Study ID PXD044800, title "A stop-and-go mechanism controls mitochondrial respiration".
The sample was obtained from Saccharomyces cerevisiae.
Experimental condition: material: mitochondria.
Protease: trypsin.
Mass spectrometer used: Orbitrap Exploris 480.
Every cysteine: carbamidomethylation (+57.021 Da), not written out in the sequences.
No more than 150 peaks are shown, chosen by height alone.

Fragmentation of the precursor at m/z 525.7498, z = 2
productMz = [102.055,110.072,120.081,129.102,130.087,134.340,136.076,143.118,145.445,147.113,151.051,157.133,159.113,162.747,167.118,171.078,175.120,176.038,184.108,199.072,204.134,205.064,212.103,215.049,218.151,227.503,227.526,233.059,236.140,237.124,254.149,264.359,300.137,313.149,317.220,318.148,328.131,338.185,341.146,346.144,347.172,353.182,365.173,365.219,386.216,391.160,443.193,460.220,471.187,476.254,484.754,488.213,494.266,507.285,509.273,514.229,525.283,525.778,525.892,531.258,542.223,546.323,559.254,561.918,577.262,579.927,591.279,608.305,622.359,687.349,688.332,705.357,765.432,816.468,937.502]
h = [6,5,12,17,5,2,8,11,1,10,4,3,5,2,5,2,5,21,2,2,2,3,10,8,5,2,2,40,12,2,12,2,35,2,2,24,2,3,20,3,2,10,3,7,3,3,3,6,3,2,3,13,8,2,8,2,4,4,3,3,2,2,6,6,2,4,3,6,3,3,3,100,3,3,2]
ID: [+27.9949]-M[+15.9949]GIPNEFAK
Estimated probability: 90%
Not ruled out: none close
Mods: formylation on the N-terminus and oxidation on M1
Formula: C46H71N11O15S
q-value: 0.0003
Precursor neutral mass: 1049.485 Da
What each peak is:
| m/z | ion |
|---|---|
| 147.113 | y1 |
| 218.151 | y2 |
| 365.219 | y3 |
| 494.266 | y4 |
| 608.305 | y5 |
| 705.357 | y6 |
| 353.182 | y6++ |
| 176.038 | b1 |
| 233.059 | b2 |
| 346.144 | b3 |
| 443.193 | b4 |
| 129.102 | y1-H2O |
| 130.087 | y1-NH3 |
| 476.254 | y4-H2O |
| 591.279 | y5-NH3 |
| 687.349 | y6-H2O |
| 688.332 | y6-NH3 |
| 215.049 | b2-H2O |
| 328.131 | b3-H2O |
| 205.064 | a2 |
| 318.148 | a3 |
| 184.108 | internal PN-CO |
| 212.103 | internal PN |
| 341.146 | internal PNE |
| 391.160 | internal NEF |
| 488.213 | internal PNEF |
| 559.254 | internal PNEFA |
| 102.055 | imm E |
| 120.081 | imm F |